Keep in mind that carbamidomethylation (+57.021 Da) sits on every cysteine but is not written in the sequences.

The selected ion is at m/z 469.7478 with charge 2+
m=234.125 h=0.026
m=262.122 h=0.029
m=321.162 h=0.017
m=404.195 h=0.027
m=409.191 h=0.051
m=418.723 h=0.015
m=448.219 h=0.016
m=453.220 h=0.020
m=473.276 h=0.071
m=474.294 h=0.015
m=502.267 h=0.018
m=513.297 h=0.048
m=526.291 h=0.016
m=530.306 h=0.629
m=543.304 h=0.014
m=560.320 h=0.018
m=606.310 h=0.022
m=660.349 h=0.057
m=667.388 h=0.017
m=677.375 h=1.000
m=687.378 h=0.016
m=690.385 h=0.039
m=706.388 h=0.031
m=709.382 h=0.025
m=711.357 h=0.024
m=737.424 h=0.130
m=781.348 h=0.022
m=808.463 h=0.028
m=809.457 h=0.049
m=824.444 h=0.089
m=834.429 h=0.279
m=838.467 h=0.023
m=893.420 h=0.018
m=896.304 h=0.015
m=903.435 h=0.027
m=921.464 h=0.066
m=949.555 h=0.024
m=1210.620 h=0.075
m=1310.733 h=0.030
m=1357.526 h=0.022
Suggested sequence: NFFGAQVR 99%
Calculated monoisotopic mass: 937.4770 Da
Precursor error: +4.3 ppm
Matched intensity: 63%
Bond coverage: 4 of 7
Precursor neutral mass: 937.481 Da
Assignments:
m=234.125 h=0.026 a2
m=262.122 h=0.029 b2
m=321.162 h=0.017 ?
m=404.195 h=0.027 FGAQ internal
m=409.191 h=0.051 b3
m=418.723 h=0.015 ?
m=448.219 h=0.016 ?
m=453.220 h=0.020 ?
m=473.276 h=0.071 y4
m=474.294 h=0.015 ?
m=502.267 h=0.018 ?
m=513.297 h=0.048 ?
m=526.291 h=0.016 ?
m=530.306 h=0.629 y5
m=543.304 h=0.014 ?
m=560.320 h=0.018 ?
m=606.310 h=0.022 ?
m=660.349 h=0.057 y6-NH3
m=667.388 h=0.017 ?
m=677.375 h=1.000 y6
m=687.378 h=0.016 ?
m=690.385 h=0.039 ?
m=706.388 h=0.031 ?
m=709.382 h=0.025 ?
m=711.357 h=0.024 ?
m=737.424 h=0.130 ?
m=781.348 h=0.022 ?
m=808.463 h=0.028 ?
m=809.457 h=0.049 ?
m=824.444 h=0.089 y7
m=834.429 h=0.279 ?
m=838.467 h=0.023 ?
m=893.420 h=0.018 ?
m=896.304 h=0.015 ?
m=903.435 h=0.027 ?
m=921.464 h=0.066 ?
m=949.555 h=0.024 ?
m=1210.620 h=0.075 ?
m=1310.733 h=0.030 ?
m=1357.526 h=0.022 ?

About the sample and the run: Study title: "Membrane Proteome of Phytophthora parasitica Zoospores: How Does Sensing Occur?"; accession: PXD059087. Source organism: Phytophthora nicotianae. Experimental condition: material: zoospore flagella membrane fraction; time: zoospore stage; medium: V8 liquid medium, then 2% water agar for 7 days, zoospores released in water; extract: membrane-enriched (Mem-PER), SDS-PAGE gel band in-gel tryptic digest. Cleaved with trypsin. The instrument in this experiment was timsTOF Pro.